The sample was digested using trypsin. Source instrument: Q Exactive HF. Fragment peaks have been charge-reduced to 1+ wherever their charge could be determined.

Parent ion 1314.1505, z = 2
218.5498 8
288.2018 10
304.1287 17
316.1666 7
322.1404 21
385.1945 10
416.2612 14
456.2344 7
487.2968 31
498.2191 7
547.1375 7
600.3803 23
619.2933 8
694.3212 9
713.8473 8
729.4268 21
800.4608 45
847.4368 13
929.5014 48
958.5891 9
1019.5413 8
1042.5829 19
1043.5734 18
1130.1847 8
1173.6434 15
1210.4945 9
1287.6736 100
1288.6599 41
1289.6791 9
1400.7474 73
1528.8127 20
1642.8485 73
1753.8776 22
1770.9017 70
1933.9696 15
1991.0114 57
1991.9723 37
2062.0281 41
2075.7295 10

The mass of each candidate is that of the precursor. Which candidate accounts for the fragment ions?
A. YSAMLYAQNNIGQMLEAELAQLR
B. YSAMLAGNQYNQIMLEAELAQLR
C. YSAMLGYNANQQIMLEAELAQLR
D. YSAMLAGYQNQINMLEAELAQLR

Best fit: D

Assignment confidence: near certain
What each peak is: 1287.6736 y11, 1642.8485 y14, 1400.7474 y12, 1770.9017 y15, 1991.0114 y17, 929.5014 y8, 800.4608 y7, 2062.0281 y18, 487.2968 y4, 600.3803 y5, 1753.8776 y15-NH3, 322.1404 b3, 729.4268 y6, 1528.8127 y13, 1042.5829 y9, 304.1287 b3-H2O, 1933.9696 y16, 416.2612 y3, 288.2018 y2, 694.3212 b7, 619.2933 b6-H2O, 316.1666 internal-AML